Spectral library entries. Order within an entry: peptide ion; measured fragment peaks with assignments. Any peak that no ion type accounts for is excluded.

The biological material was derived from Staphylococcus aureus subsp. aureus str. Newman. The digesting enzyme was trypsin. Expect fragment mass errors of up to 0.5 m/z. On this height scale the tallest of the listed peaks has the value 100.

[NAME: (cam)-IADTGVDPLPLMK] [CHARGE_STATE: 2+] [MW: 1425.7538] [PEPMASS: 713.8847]
| m/z | int | label |
| --- | --- | --- |
| 242.14 | 9 | b2 |
| 357.25 | 15 | b3 |
| 458.23 | 15 | b4 |
| 470.34 | 11 | y4-H2O |
| 488.31 | 59 | y4 |
| 497.30 | 23 | b5-H2O |
| 515.21 | 23 | b5 |
| 614.38 | 32 | b6 |
| 698.46 | 56 | y6 |
| 704.75 | 23 | parent-H2O²⁺ |
| 729.46 | 17 | b7 |
| 813.48 | 100 | y7 |
| 911.56 | 10 | a9 |
| 912.60 | 28 | y8 |
| 939.45 | 42 | b9 |
| 969.59 | 45 | y9 |
| 1070.66 | 29 | y10 |
| 1167.70 | 19 | y11-H2O |
| 1185.68 | 83 | y11 |
| 1256.78 | 10 | y12 |
| 1280.76 | 10 | b12 |
Conf.: fairly high

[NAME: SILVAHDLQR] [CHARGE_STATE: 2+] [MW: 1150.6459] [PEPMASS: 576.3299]
| m/z | int | label |
| --- | --- | --- |
| 314.22 | 19 | b3 |
| 370.45 | 9 | y6²⁺ |
| 416.41 | 11 | y3 |
| 476.31 | 28 | y8²⁺ |
| 531.46 | 20 | y4 |
| 567.10 | 100 | parent-H2O²⁺ |
| 668.38 | 33 | y5 |
| 739.46 | 42 | y6 |
| 838.63 | 20 | y7 |
| 951.67 | 7 | y8 |
Conf.: high

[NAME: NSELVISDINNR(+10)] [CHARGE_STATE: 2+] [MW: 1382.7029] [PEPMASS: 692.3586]
| m/z | int | label |
| --- | --- | --- |
| 331.15 | 14 | b3 |
| 413.22 | 15 | y3 |
| 444.21 | 24 | b4 |
| 515.33 | 6 | a5 |
| 525.35 | 19 | b5-H2O |
| 526.34 | 20 | y4 |
| 543.36 | 36 | b5 |
| 638.45 | 14 | b6-H2O |
| 641.40 | 31 | y5 |
| 656.39 | 41 | b6 |
| 725.52 | 6 | b7-H2O |
| 728.41 | 83 | y6 |
| 743.43 | 12 | b7 |
| 840.54 | 10 | b8-H2O |
| 841.52 | 100 | y7 |
| 858.57 | 8 | b8 |
| 940.57 | 52 | y8 |
| 971.50 | 12 | b9 |
| 1053.61 | 19 | y9 |
Conf.: high

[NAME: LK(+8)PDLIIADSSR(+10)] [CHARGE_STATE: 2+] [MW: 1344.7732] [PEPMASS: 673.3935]
| m/z | int | label |
| --- | --- | --- |
| 250.14 | 7 | b2 |
| 359.17 | 3 | y3 |
| 474.36 | 3 | y4 |
| 500.30 | 5 | y9²⁺ |
| 545.35 | 6 | y5 |
| 548.81 | 21 | y10²⁺ |
| 575.46 | 3 | b5 |
| 616.70 | 9 | y11²⁺ |
| 658.40 | 19 | y6 |
| 664.28 | 16 | parent-H2O²⁺ |
| 771.53 | 8 | y7 |
| 784.57 | 2 | b7-NH3 |
| 801.62 | 3 | b7 |
| 872.65 | 2 | b8 |
| 884.60 | 5 | y8 |
| 987.68 | 4 | b9 |
| 1096.67 | 100 | y10 |
| 1097.64 | 6 | y10 iso1 |
Conf.: high